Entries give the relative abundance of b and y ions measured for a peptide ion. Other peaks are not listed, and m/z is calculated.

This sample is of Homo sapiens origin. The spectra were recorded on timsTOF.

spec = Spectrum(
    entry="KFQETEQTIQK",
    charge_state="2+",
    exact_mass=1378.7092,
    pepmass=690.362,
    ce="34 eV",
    masses=np.array([992.468, 746.404, 763.362, 388.255, 276.171, 533.272, 1105.552, 1233.611, 1104.553, 634.320, 489.303, 847.452, 976.495, 404.229, 275.171, 617.362, 891.421, 1251.622]),
    heights=np.array([100, 84, 82, 77, 74, 74, 67, 57, 51, 47, 46, 44, 38, 36, 32, 32, 31, 21]),
    annotation=["b8", "y6", "b6", "y3", "b2", "b4", "b9", "b10", "y9", "b5", "y4", "y7", "y8", "b3", "y2", "y5", "b7", "y10"]
)

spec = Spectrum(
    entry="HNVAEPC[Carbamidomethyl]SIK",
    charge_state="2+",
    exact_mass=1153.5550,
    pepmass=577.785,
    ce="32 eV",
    masses=np.array([422.215, 351.178, 260.197, 733.355, 804.392, 1017.503]),
    heights=np.array([100, 95, 85, 69, 48, 30]),
    annotation=["b4", "b3", "y2", "y6", "y7", "y9"]
)

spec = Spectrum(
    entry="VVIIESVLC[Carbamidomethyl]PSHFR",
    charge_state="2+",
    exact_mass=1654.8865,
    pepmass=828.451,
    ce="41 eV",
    masses=np.array([643.331, 425.312, 916.446, 1231.589, 199.144, 312.228, 322.187, 641.387, 1102.546, 546.278, 1457.757, 1013.570, 554.355, 1334.714, 1344.673, 1015.514, 740.455, 803.362]),
    heights=np.array([100, 54, 53, 50, 45, 44, 37, 37, 36, 34, 33, 31, 30, 29, 29, 24, 18, 18]),
    annotation=["y5", "b4", "y7", "y10", "b2", "b3", "y2", "b6", "y9", "y4", "y12", "b9", "b5", "b12", "y11", "y8", "b7", "y6"]
)

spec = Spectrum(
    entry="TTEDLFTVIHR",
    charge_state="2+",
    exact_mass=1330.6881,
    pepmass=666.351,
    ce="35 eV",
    masses=np.array([772.446, 625.378, 447.172, 425.262, 1000.557, 524.330, 312.178, 560.256, 707.325, 1157.584, 1129.600, 885.531, 1230.648]),
    heights=np.array([100, 76, 70, 68, 63, 50, 46, 42, 39, 33, 24, 17, 16]),
    annotation=["y6", "y5", "b4", "y3", "y8", "y4", "y2", "b5", "b6", "b10", "y9", "y7", "y10"]
)

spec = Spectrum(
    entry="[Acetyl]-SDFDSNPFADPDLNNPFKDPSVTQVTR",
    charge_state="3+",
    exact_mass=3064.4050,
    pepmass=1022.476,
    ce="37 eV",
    masses=np.array([507.172, 1179.590, 392.145, 964.497, 444.251, 887.495, 1002.521, 594.204, 565.812, 1057.529, 1089.966, 604.341, 1280.127, 245.077, 501.764, 952.368, 1138.432, 805.300, 1131.063, 1236.611, 687.872, 1337.641, 703.410, 915.971, 1023.405, 1022.011, 503.294, 708.247]),
    heights=np.array([100, 68, 44, 36, 34, 33, 33, 29, 28, 27, 26, 25, 24, 23, 21, 20, 19, 19, 17, 16, 16, 15, 15, 15, 14, 14, 13, 13]),
    annotation=["b4", "y21++", "b3", "y17++", "y8++", "y8", "y9", "b5", "y10++", "y19++", "b19++", "y5", "y23++", "b2", "y9++", "b8", "b10", "b7", "y20++", "y22++", "y12++", "y24++", "y6", "y16++", "b9", "y18++", "y4", "b6"]
)

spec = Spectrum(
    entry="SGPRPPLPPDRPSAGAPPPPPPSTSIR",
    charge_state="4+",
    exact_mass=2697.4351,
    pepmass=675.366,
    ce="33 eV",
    masses=np.array([777.413, 476.267, 573.319, 495.267, 524.793, 713.383, 854.473, 427.740, 741.894, 401.732, 379.214, 1145.631, 951.526, 585.823, 874.466, 825.939, 705.404, 757.420, 660.367, 398.215, 450.259, 563.315, 1014.537, 637.349, 716.383, 1048.579, 997.526]),
    heights=np.array([100, 71, 56, 48, 47, 43, 37, 32, 29, 28, 27, 27, 24, 23, 23, 22, 21, 20, 18, 17, 16, 16, 15, 14, 14, 14, 13]),
    annotation=["b16++", "y9++", "y11++", "b5", "y10++", "b14++", "y8", "y8++", "b15++", "b8++", "y7++", "y11", "y9", "b11++", "b18++", "b17++", "b7", "y7", "y6", "b4", "b9++", "y5", "b10", "y13++", "y15++", "y10", "y20++"]
)

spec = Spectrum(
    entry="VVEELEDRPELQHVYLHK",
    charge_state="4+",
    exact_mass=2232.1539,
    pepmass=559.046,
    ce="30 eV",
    masses=np.array([888.973, 328.187, 970.484, 1018.016, 767.910, 397.256, 710.396, 398.727, 796.446, 659.388, 953.495, 814.383, 284.172, 832.431, 560.319]),
    heights=np.array([100, 96, 87, 84, 66, 65, 64, 61, 58, 51, 46, 44, 41, 35, 33]),
    annotation=["y14++", "b3", "b8", "y16++", "y12++", "y3", "y11++", "y6++", "y6", "y5", "y15++", "b7", "y2", "y13++", "y4"]
)

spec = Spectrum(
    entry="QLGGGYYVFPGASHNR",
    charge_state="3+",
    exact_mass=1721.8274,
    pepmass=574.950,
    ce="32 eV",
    masses=np.array([738.364, 641.311, 369.686, 321.159, 426.221, 885.433, 443.220, 574.286, 513.253, 576.278, 492.754, 741.350, 299.171, 684.328, 838.409, 289.162, 584.290, 739.341, 413.214, 984.501, 985.478]),
    heights=np.array([100, 33, 33, 25, 24, 22, 22, 22, 21, 19, 18, 18, 17, 16, 15, 12, 11, 9, 8, 7, 7]),
    annotation=["y7", "y6", "y7++", "y6++", "y3", "y8", "y8++", "y10++", "y4", "b6", "y9++", "y14++", "b3", "y12++", "b8", "y2", "y5", "b7", "b5", "y9", "b9"]
)

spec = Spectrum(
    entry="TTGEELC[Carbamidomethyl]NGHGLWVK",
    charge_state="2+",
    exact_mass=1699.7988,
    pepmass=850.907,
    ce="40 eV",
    masses=np.array([545.345, 1070.520, 631.293, 910.489, 432.261, 739.425, 962.388, 1269.553, 796.446, 1312.647, 602.366, 1183.604, 905.367]),
    heights=np.array([100, 95, 59, 57, 54, 47, 37, 35, 34, 28, 26, 21, 20]),
    annotation=["y4", "y9", "b6", "y8", "y3", "y6", "b9", "b12", "y7", "y11", "y5", "y10", "b8"]
)